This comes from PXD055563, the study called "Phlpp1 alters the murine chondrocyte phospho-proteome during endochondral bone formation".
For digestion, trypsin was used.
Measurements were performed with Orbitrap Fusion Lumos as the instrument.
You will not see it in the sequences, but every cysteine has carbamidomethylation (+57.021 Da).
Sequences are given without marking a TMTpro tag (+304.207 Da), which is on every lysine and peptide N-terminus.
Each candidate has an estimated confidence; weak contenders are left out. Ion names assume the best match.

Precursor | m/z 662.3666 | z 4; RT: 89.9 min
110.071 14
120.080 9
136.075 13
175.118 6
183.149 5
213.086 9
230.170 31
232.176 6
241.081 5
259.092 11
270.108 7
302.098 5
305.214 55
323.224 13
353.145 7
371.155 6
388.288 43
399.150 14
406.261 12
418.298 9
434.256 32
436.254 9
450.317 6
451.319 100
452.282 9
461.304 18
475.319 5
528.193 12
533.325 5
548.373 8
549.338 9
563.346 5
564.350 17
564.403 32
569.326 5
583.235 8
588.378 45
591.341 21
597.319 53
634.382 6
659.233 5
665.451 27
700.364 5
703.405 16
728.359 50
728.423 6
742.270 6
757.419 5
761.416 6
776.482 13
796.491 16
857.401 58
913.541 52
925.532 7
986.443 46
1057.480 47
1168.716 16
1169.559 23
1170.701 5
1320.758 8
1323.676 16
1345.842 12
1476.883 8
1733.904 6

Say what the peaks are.
451.319	y1
588.378	y2
703.405	y3
913.541	y5
1345.842	y6
1476.883	y7
434.256	b1
597.319	b2
728.359	b3
857.401	b4
986.443	b5
1057.480	b6
1733.904	b9
406.261	a1
569.326	a2
700.364	a3
241.081	internal EE-H2O
259.092	internal EE
564.350	internal MK
110.071	Imm-H
136.075	Imm-Y
305.214	whole tag

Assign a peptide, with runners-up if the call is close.
EYMEEAIMKPLDHK (prob. 99%)

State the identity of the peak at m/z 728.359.
For m/z 728.359, the assignment is b3: the first 3 residues (EYM), charge 1+.

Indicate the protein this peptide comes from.
6-pyruvoyl tetrahydrobiopterin synthase (Pts, Q9R1Z7), residues 77 to 90.

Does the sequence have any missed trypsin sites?
Zero missed sites.